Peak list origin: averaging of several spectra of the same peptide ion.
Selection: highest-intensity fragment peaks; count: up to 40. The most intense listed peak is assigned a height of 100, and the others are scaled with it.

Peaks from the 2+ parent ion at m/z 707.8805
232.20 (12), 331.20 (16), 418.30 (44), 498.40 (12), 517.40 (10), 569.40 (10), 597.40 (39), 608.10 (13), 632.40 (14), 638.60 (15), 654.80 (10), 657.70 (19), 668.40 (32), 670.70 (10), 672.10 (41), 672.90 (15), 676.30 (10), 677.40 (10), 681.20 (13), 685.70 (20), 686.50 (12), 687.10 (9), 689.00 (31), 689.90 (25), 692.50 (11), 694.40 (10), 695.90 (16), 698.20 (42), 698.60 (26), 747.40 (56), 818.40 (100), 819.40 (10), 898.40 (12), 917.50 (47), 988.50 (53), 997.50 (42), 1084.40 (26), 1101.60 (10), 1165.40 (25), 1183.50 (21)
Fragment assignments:
232.20 y2
331.20 y3
418.30 y4
517.40 y5
632.40 y6
747.40 y7
818.40 y8
917.50 y9
988.50 y10
1101.60 y11
608.10 y12^2
498.40 b5
597.40 b6
668.40 b7
898.40 b9
997.50 b10
1183.50 b12
569.40 a6
819.40 y8 isotope
Shortlist:
1) AELIAVADDVSVGR	99%
Molecular formula: C60H103N17O22
Intensity explained: 58%
Cleavages seen: 11 of 13
From protein: Dihydroxyacetone kinase 1 (dak1, O13902)
Location: 127-140
Order taken from the database: A1-E2, G13-R14

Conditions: Sample species: Schizosaccharomyces pombe. Fragmentation mode: CID. Fragment tolerance: 0.5 m/z.